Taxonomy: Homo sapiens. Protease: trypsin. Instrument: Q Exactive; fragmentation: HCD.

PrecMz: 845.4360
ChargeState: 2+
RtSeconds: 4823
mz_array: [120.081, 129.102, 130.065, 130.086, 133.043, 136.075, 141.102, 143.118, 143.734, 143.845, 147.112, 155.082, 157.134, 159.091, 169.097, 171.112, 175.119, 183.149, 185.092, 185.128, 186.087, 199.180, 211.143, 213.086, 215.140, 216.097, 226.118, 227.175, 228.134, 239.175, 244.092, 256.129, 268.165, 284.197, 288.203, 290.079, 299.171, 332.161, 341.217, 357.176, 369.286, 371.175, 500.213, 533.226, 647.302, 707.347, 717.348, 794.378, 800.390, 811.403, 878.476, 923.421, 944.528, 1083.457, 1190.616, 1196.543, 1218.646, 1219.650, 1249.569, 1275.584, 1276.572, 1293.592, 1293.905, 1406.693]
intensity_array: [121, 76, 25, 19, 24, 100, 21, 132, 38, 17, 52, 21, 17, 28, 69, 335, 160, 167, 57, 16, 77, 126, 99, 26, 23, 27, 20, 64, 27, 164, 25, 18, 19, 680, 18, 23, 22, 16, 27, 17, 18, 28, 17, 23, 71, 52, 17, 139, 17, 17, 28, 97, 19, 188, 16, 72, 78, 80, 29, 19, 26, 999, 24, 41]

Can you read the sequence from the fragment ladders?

A precursor at m/z 845.4360 with charge 2+ means a neutral mass of 1688.857 Da.

From the C-terminus, the y series, with water plus one proton (19.018) as its origin:
y1 175.119: +156.101 = R
y2 288.203: +113.084 = L/I
y ion 707.347: +419.144 = a gap that this step does not resolve
y ion 794.378: +87.031 = S
y ion 923.421: +129.043 = E
y ion 1083.457: +160.036 = C(+57.02)
y ion 1196.543: +113.086 = L/I
y ion 1293.592: +97.049 = P
y ion 1406.693: +113.101 = L/I
Subtracting the last y ion from MH+: 283.17 = a gap that this step does not resolve

b ladder from the N-terminus, baseline proton = 1.007:
b2 171.112: +170.105 = possibly A + V, or G + L/I
b3 284.197: +113.085 = L/I

Sequence with mass gaps: <gap 170.105>LLPLC[Carbamidomethyl]ES<gap 419.144>LR. L is written for L/I.

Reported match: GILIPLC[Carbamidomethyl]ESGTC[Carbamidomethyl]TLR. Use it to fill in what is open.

GI weighs 170.106, for the gap of 170.105.
GTC[Carbamidomethyl]T weighs 419.147, for the gap of 419.144.
Whole peptide: calculated 1688.859 Da, measured 1688.857.

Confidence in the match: 99%
Explained peaks: y11 = 1293.59, b3 = 284.20, b2 = 171.11, y9 = 1083.46, internal IP-CO = 183.15, y1 = 175.12, y7 = 794.38, a2 = 143.12, internal IL-CO = 199.18, internal IP = 211.14, y8 = 923.42, y10 = 1196.54, y11++ = 647.30, internal IL = 227.18, y6 = 707.35, y12 = 1406.69, b8-H2O = 878.48, internal PLC[Carbamidomethyl] = 371.18, y11-NH3 = 1276.57, Imm-C(cam) = 133.04, y9-H2O++ = 533.23, internal C[Carbamidomethyl]E = 290.08, internal TL = 215.14, y11-H2O = 1275.58, y2 = 288.20